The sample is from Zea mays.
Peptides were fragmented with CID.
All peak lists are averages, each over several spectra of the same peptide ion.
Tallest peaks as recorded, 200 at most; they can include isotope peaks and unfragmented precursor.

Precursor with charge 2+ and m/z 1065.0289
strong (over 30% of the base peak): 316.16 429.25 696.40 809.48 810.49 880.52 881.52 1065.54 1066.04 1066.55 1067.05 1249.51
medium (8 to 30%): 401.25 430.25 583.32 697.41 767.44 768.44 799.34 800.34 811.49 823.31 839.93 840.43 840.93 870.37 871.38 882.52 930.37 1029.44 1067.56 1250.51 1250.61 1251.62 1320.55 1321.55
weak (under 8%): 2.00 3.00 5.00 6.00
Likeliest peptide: MLAIPGLIAPSELQDEMVDS
Estimated probability: 0.90
Mods: none | Calculated monoisotopic mass: 2128.0432 Da | Matched intensity: 54% | Cleavages seen: 7 of 19 | Order not fixed by the main ion series: M1-A3, P5-G6, P10-L13, Q14-S20
Peak labels: 316.16 b3, 401.25 a4, 429.25 b4, 430.25 b4 iso1, 583.32 b6, 696.40 b7, 697.41 b7 iso1, 809.48 b8, 810.49 b8 iso1, 811.49 b8 iso2, 823.31 y7, 880.52 b9, 881.52 b9 iso1, 882.52 b9 iso2, 1249.51 y11, 1250.51 y11 iso1, 1320.55 y12, 1321.55 y12 iso1